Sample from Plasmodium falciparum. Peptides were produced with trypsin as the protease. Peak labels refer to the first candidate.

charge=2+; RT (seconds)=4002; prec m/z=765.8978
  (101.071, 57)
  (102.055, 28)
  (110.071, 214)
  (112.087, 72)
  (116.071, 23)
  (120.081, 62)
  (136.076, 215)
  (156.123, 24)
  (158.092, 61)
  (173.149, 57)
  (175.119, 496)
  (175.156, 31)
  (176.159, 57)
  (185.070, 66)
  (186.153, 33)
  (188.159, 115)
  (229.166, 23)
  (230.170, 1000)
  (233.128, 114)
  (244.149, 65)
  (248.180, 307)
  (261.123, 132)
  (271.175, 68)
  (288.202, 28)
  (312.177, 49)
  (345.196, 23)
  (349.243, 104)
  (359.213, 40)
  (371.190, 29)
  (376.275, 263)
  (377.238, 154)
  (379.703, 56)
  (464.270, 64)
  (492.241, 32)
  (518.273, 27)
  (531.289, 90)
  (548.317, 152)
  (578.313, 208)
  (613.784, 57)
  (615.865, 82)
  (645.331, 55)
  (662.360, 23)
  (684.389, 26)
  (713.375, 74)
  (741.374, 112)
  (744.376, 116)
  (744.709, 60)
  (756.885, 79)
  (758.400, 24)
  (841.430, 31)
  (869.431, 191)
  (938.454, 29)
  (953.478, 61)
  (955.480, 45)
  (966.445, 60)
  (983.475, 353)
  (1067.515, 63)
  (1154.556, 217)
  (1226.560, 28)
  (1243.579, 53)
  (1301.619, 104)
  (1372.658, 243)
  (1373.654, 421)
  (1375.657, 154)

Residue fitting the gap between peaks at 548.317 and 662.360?
Gap of 114.043 observed, consistent with residue mass 114.043 for asparagine (N).

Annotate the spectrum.
101.071: immonium Q
112.087: immonium R-NH3
120.081: immonium F
136.076: immonium Y
158.092: y1-NH3
175.119: y1
230.170: whole tag
233.128: PY-CO internal
261.123: PY internal
271.175: y2-NH3
288.202: y2
349.243: a1
377.238: b1
464.270: b2
531.289: y4-NH3
548.317: y4
578.313: b3
645.331: y5-NH3
662.360: y5
713.375: a4
741.374: b4
756.885: precursor-H2O++
869.431: b5
953.478: y7
955.480: a6
966.445: b6-NH3
983.475: b6
1067.515: y8
1154.556: y9
1226.560: b8-NH3

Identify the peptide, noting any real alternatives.
[TMT6plex]-FSNYQNPYIR
Conf.: secure

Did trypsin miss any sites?
No, none.